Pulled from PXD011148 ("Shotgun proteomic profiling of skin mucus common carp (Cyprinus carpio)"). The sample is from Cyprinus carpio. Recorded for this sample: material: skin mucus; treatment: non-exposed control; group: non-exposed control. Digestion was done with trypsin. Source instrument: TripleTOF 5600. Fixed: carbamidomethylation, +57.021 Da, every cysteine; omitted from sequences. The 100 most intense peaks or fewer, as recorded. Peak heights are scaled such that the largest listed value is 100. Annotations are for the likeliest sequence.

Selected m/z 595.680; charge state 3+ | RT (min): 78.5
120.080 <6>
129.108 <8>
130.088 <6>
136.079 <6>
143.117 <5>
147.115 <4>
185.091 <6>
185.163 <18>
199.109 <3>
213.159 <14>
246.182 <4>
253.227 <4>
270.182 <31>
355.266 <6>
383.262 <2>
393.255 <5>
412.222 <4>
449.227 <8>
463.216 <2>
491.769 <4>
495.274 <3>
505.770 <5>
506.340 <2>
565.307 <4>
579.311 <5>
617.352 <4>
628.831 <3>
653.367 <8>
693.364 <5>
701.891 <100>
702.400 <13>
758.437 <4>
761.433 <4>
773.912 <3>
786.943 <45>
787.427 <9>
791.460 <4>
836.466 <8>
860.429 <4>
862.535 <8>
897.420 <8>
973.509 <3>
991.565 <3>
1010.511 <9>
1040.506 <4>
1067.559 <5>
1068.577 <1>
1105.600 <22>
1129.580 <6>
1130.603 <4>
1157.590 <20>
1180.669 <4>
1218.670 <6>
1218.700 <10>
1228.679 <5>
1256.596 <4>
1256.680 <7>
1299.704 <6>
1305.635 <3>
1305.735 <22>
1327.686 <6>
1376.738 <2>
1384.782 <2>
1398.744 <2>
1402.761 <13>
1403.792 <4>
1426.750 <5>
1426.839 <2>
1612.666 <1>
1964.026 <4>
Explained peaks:
147.115,y1
246.182,y2
393.255,y3
506.340,y4
862.535,y7
991.565,y8
1105.600,y9
1218.670,y10
1305.735,y11
653.367,y11^2
1402.761,y12
701.891,y12^2
758.437,y13^2
786.943,y14^2
836.466,y15^2
213.159,b2
270.182,b3
383.262,b4
130.088,y1-NH3
1384.782,y12-H2O
693.364,y12-NH3^2
761.433,b14-H2O^2
185.163,a2
185.091,internal-PS
412.222,internal-PSLN
120.080,immonium F
Ranking:
1) LVGLPSLNEARELFVK	very strong
Molecular formula: C82H137N21O23
Matched intensity: 61%
Bond coverage: 13 of 15
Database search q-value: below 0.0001